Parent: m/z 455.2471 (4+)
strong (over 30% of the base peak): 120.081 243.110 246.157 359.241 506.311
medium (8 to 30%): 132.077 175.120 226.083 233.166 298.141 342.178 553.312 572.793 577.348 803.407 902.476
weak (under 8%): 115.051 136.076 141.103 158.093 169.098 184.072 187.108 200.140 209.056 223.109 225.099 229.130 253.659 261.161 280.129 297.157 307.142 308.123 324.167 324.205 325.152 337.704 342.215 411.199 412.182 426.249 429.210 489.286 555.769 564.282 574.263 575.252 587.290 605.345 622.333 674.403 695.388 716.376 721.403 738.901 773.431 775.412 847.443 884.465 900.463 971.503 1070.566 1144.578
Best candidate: NQVSYVRPAEPAFLAR
Estimated confidence: high, 99%
Mods: none
Calculated mass: 1816.9584 Da
Explained intensity: 79%
Bonds covered: 10 of 15
Species: Homo sapiens
Peak assignments: {"506.311": "y4+", "359.241": "y3+", "243.110": "b2+", "120.081": "Imm-F", "246.157": "y2+", "342.178": "b3+", "175.120": "y1+", "226.083": "b2-NH3+", "577.348": "y5+", "233.166": "int. FL-CO", "572.793": "b10++", "298.141": "int. PAE", "169.098": "int. PA", "674.403": "y6+", "141.103": "int. PA-CO", "229.130": "y2-NH3+", "337.704": "y6++", "847.443": "b7+", "261.161": "int. FL", "325.152": "b3-NH3+", "158.093": "y1-NH3+", "136.076": "Imm-Y", "253.659": "y4++", "574.263": "b5-H2O+", "429.210": "b4+", "412.182": "b4-NH3+", "489.286": "y4-NH3+", "411.199": "b4-H2O+", "225.099": "b2-H2O+", "342.215": "y3-NH3+", "280.129": "int. PAE-H2O", "605.345": "y11-NH3++", "564.282": "b10-NH3++", "1144.578": "b10+", "738.901": "y13++", "324.167": "b3-H2O+", "575.252": "b5-NH3+", "695.388": "y12++", "187.108": "int. VS"}

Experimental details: Organism: Homo sapiens. The sample was digested using trypsin. Precursors were fragmented using HCD.